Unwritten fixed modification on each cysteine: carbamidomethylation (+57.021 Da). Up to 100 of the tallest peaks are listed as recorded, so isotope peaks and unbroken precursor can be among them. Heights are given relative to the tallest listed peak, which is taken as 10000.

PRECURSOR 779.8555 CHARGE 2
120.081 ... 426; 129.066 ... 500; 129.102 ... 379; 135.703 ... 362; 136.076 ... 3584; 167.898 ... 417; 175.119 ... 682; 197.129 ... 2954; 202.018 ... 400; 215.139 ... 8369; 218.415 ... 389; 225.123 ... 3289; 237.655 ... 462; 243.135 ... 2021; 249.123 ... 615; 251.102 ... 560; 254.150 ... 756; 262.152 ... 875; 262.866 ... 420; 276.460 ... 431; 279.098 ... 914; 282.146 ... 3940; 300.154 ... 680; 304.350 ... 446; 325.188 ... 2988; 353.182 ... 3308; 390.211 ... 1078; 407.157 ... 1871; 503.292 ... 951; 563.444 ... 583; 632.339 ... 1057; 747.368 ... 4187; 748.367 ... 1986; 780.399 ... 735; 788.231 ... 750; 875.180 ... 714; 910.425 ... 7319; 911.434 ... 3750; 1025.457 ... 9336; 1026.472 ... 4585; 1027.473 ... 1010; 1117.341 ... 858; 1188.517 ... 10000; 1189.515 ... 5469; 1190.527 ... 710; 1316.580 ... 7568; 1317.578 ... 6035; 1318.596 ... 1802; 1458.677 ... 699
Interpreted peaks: 175.119: y1 +R, 262.152: y2 +S, 390.211: y3 +Q, 503.292: y4 +L, 632.339: y5 +E, 747.368: y6 +D, 910.425: y7 +Y, 1025.457: y8 +D, 1188.517: y9 +Y, 1316.580: y11 +GA, 243.135: b2 +EI, 300.154: b3 +G, 225.123: b2-H2O, 282.146: b3-H2O, 353.182: b4-H2O, 215.139: a2, 129.066: internal GA, 251.102: internal YD-CO, 279.098: internal YD, 407.157: internal GAYD, 136.076: immonium Y, 748.367: y6 13C, 911.434: y7 13C, 1189.515: y9 13C, 1190.527: y9 13C2, 1317.578: y11 13C
Putative IDs:
#1 EIGAYDYDELQSR (confidence 99%)
Modifications: none
Monoisotopic mass: 1557.6947 Da
Mass error: +1.1 ppm
Matched intensity: 80%
From protein: Noelin (OLFM1, Q99784)
Position in protein: 198-210
Species: Homo sapiens
Observed mass: 1557.696 Da
Order not shown by the fragments: E1-I2

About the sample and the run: The specimen is from Homo sapiens. Fragmentation = HCD.